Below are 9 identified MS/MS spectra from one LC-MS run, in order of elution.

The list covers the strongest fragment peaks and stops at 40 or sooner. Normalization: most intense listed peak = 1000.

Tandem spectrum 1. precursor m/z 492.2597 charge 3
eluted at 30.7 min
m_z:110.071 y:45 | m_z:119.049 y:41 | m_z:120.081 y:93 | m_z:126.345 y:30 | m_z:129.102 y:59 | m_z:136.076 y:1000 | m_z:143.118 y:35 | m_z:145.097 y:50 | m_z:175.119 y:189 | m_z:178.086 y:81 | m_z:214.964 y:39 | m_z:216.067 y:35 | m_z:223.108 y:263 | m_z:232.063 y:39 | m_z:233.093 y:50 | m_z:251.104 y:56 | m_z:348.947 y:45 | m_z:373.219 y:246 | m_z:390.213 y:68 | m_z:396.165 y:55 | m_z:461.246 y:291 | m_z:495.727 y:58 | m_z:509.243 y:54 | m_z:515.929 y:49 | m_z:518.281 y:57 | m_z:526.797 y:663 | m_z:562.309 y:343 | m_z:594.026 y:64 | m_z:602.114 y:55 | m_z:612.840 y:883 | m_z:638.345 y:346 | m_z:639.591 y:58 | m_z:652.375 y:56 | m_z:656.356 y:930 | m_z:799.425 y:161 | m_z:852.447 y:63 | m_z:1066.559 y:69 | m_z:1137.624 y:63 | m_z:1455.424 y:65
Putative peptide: YSTAPRPSLEPTR
ID confidence: 0.99
Fragment matches: 136.076 imm Y, 175.119 y1, 223.108 a2, 233.093 b2-H2O, 251.104 b2, 373.219 y3, 518.281 y9-NH3 2+, 526.797 y9 2+, 562.309 y10 2+, 612.840 y11 2+, 656.356 y12 2+, 799.425 y7

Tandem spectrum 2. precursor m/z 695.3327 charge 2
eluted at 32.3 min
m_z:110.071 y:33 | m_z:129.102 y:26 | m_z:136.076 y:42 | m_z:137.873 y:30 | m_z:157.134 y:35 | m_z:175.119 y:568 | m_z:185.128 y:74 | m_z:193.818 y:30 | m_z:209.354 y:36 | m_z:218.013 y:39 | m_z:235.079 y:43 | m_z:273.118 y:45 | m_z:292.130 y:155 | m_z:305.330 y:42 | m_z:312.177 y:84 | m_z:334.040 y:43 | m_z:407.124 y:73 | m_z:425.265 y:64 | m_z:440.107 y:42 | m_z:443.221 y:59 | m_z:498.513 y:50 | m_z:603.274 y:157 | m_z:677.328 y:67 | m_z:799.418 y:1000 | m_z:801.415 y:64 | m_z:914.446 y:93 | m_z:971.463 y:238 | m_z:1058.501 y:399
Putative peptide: LAM[+15.9949]SGDPNYLHR
ID confidence: 0.99
Fragment matches: 110.071 imm H, 136.076 imm Y, 157.134 a2, 175.119 y1, 185.128 b2, 312.177 y2, 407.124 int. M[+15.9949]SGD, 425.265 y3, 603.274 y10 2+, 799.418 y6, 914.446 y7, 971.463 y8, 1058.501 y9

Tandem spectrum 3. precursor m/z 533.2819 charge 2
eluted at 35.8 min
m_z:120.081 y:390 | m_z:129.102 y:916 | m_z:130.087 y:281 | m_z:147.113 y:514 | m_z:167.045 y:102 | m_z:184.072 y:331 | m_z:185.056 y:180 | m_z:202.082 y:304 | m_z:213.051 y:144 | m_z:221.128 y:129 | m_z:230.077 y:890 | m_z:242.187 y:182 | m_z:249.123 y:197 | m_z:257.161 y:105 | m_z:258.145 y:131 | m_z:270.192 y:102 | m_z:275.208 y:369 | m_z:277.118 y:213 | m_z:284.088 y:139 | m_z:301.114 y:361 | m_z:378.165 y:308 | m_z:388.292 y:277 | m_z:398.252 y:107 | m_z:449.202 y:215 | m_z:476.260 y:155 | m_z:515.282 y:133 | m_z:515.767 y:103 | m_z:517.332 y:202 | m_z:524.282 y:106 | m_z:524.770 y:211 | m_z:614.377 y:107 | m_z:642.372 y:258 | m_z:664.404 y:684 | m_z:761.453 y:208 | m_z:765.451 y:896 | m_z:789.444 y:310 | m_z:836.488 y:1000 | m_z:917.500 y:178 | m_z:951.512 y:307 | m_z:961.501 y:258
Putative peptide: NDATFEIKK
ID confidence: 0.99
Fragment matches: 120.081 imm F, 129.102 y1-H2O, 130.087 y1-NH3, 147.113 y1, 202.082 a2, 213.051 b2-NH3, 221.128 int. TF-CO, 230.077 b2, 242.187 int. IK, 249.123 int. TF, 275.208 y2, 277.118 int. FE, 284.088 b3-NH3, 301.114 b3, 378.165 int. TFE, 388.292 y3, 449.202 int. ATFE, 476.260 y8 2+, 517.332 y4, 524.282 precursor-H2O 2+, 524.770 precursor-NH3 2+, 664.404 y5, 765.451 y6, 836.488 y7, 951.512 y8

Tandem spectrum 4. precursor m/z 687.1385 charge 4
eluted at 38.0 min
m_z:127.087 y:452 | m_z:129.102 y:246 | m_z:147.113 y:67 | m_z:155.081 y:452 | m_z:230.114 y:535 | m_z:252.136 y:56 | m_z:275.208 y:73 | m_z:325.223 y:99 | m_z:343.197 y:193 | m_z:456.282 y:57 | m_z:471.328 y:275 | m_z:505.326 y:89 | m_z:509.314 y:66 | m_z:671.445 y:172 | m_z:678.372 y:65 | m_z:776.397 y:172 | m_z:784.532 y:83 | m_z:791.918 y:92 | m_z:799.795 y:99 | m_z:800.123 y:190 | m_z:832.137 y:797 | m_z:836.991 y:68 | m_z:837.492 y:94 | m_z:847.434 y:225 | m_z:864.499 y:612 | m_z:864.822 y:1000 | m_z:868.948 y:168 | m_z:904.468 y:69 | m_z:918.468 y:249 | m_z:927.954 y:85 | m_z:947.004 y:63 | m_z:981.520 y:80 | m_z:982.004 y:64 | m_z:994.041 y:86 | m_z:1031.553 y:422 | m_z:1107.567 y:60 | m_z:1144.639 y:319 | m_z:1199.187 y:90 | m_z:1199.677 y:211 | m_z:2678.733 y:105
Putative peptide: GPPPPVSKPSEPRPSPEPQISIPVKK
ID confidence: 0.90
Fragment matches: 127.087 a2, 129.102 y1-H2O, 147.113 y1, 155.081 b2, 252.136 b3, 275.208 y2, 325.223 int. PVK, 471.328 y4, 505.326 y9 2+, 671.445 y6, 784.532 y7, 799.795 y22 3+, 800.123 y22 3+ iso1, 832.137 y23 3+, 836.991 y15 2+, 837.492 y15 2+ iso1, 864.499 y24 3+, 868.948 b17 2+, 981.520 b19 2+, 1199.187 y22 2+

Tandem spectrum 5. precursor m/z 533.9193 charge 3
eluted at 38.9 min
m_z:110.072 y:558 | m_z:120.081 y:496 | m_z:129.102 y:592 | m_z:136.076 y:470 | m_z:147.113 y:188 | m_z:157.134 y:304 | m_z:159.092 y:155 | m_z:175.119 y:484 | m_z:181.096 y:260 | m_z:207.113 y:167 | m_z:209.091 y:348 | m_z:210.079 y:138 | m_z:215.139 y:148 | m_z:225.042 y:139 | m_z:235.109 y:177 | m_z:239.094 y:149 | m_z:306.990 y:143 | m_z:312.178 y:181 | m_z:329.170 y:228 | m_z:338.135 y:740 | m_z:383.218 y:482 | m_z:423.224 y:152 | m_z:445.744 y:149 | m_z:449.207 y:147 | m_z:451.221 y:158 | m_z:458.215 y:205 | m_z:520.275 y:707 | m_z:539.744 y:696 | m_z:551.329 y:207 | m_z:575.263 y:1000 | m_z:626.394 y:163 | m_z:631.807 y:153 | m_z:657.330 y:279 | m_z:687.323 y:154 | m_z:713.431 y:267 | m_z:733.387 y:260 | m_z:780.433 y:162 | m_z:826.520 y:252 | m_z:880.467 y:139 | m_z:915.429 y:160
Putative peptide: [-17.0265]-QPELAYEEHHAHR
ID confidence: 0.90
Fragment matches: 110.072 imm H, 136.076 imm Y, 175.119 y1, 181.096 a2, 207.113 int. AY-CO, 209.091 b2, 235.109 int. AY, 312.178 y2, 329.170 y5 2+, 338.135 b3, 383.218 y3, 423.224 a4, 449.207 y7-H2O 2+, 451.221 b4, 458.215 y7 2+, 520.275 y4, 539.744 y8 2+, 575.263 y9 2+, 631.807 y10 2+, 657.330 y5, 687.323 y11-H2O 2+, 915.429 y7

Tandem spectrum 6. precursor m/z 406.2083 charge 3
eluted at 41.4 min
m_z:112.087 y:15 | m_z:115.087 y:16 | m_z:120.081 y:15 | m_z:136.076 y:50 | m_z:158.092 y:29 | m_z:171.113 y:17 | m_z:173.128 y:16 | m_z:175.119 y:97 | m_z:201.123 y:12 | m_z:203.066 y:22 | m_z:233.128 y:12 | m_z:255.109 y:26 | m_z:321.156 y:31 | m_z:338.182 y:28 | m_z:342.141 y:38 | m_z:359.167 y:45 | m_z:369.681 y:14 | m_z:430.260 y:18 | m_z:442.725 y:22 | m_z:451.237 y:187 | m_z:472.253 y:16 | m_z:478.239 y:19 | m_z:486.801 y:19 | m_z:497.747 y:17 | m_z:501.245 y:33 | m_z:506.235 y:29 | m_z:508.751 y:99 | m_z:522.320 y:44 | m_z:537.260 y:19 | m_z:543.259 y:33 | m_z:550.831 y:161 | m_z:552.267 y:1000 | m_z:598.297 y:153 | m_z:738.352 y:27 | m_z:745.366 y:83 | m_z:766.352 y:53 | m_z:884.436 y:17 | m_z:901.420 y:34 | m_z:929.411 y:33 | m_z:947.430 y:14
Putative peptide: ISDRFPYYR
ID confidence: 0.99
Fragment matches: 112.087 imm R-NH3, 120.081 imm F, 136.076 imm Y, 158.092 y1-NH3, 173.128 a2, 175.119 y1, 201.123 b2, 203.066 int. SD, 321.156 y2-NH3, 338.182 y2, 359.167 int. SDR, 442.725 y6-NH3 2+, 451.237 y6 2+, 472.253 b4, 501.245 y3, 506.235 int. SDRF, 508.751 y7 2+, 543.259 y8-H2O 2+, 552.267 y8 2+, 598.297 y4, 745.366 y5, 884.436 y6-NH3

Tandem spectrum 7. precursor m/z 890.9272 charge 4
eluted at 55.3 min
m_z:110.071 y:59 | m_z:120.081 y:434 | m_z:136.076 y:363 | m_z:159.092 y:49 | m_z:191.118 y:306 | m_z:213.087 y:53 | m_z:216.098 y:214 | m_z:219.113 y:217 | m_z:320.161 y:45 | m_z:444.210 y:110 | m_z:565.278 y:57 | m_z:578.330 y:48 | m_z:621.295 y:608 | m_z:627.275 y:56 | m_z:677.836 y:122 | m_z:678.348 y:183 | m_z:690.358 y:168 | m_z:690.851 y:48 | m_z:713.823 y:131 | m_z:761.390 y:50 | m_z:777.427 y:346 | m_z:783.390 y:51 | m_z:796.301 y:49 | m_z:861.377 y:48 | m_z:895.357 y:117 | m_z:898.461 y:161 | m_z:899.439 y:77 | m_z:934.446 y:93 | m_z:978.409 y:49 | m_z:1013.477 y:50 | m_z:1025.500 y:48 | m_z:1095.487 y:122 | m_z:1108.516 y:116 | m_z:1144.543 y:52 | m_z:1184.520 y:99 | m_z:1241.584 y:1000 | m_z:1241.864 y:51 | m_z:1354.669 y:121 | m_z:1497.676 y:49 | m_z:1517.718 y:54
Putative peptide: AFTNLDVVFMAHPSQENAAYLPDMAEHDVTVK
ID confidence: 0.90
Fragment matches: 110.071 imm H, 120.081 imm F, 136.076 imm Y, 191.118 a2, 213.087 int. PD, 216.098 int. TN, 219.113 b2, 320.161 b3, 444.210 int. TNLD, 621.295 y11 2+, 627.275 int. PSQENA, 677.836 y12 2+, 761.390 b7, 898.461 y8, 1013.477 b19-H2O 2+, 1144.543 y10, 1241.584 y11, 1354.669 y12, 1517.718 y13

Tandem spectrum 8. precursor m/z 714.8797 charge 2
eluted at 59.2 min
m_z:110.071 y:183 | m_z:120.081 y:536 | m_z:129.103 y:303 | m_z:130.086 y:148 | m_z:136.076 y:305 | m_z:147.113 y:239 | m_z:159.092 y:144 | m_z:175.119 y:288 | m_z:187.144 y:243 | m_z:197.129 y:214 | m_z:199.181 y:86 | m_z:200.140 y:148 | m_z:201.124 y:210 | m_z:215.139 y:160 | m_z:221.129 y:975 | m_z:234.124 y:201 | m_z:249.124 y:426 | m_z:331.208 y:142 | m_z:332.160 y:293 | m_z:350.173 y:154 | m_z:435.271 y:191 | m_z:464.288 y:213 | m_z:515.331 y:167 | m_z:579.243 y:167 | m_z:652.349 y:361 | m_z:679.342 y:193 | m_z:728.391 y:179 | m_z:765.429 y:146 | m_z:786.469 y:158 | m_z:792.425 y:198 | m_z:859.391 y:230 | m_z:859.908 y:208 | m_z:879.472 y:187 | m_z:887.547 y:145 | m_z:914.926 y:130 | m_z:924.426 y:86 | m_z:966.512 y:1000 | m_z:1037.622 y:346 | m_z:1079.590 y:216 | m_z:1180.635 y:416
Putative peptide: TFTISNLGMFGIK
ID confidence: 0.99
Fragment matches: 120.081 imm F, 129.103 y1-H2O, 130.086 y1-NH3, 147.113 y1, 187.144 int. TI-CO, 197.129 int. TI-H2O, 201.124 int. IS, 215.139 int. TI, 221.129 a2, 249.124 b2, 332.160 b3-H2O, 350.173 b3, 464.288 y4, 652.349 y6, 765.429 y7, 879.472 y8, 966.512 y9, 1079.590 y10, 1180.635 y11

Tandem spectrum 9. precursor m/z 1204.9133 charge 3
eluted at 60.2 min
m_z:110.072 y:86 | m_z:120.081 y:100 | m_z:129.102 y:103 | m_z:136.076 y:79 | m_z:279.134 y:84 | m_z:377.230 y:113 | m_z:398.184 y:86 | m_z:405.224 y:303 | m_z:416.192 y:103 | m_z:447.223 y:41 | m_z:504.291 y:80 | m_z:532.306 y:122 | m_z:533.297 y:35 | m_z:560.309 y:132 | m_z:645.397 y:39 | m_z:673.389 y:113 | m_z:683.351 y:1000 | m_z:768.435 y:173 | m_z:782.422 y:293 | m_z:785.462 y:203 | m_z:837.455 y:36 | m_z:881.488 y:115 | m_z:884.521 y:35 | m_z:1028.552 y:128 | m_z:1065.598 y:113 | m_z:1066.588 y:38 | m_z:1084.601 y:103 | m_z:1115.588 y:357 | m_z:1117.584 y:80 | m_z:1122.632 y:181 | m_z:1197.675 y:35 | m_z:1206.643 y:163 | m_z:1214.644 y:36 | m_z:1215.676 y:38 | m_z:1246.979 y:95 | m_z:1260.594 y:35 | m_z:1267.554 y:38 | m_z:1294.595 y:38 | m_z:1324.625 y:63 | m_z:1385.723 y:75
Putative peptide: LGIEFISEDTM[+15.9949]LNGPSGSTDFGNVSFVVPGIHPY
ID confidence: 0.90
Fragment matches: 110.072 imm H, 120.081 imm F, 136.076 imm Y, 279.134 y2, 398.184 y3-H2O, 405.224 int. PGIH, 416.192 y3, 447.223 int. GIEF, 560.309 b5, 645.397 a6, 673.389 b6, 683.351 y6, 782.422 y7, 881.488 y8, 1028.552 y9, 1115.588 y10, 1214.644 y11, 1385.723 y13

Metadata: Taxon: Homo sapiens. Precursor fragmentation: HCD.